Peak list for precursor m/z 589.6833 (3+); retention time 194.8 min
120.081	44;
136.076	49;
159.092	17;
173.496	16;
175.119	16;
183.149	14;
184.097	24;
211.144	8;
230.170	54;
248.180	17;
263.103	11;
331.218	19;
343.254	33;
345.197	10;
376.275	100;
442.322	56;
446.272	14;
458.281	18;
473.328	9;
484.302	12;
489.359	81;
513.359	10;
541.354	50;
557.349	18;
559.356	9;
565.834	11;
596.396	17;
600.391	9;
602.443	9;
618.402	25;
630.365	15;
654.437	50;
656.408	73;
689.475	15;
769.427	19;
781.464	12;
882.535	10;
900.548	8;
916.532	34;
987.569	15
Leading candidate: (+229.16)-LVPGWTK(+100.02)PITIGR, fairly confident, 90%
Modified residues: a TMT 6/10/11-plex tag on the N-terminus and succinylation on K7; Elemental formula: C80[13C]4H136N19[15N]O21; Precursor mass error: -0.7 ppm; Explained intensity: 28%; Backbone bonds with an ion: 7 of 12; Measured neutral mass: 1766.028 Da; Order taken from the database: P3-G4, W5-K7, T10-G12
Identified fragments: imm W = 159.09 | y1 = 175.12 | cleaved tag = 230.17 | b1 = 343.25 | b2 = 442.32 | y4 = 446.27 | y5 = 559.36 | b4 = 596.40 | y6 = 656.41

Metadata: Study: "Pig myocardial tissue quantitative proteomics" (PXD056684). The sample comes from Sus scrofa domesticus. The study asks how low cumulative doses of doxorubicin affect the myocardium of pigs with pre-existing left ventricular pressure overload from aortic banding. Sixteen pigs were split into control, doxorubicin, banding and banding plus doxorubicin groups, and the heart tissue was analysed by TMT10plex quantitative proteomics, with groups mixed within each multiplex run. Conditions of this sample: strain: Large White; material: myocardial tissue. Digestion protease: trypsin. Precursors were fragmented using HCD; instrument: Orbitrap Fusion.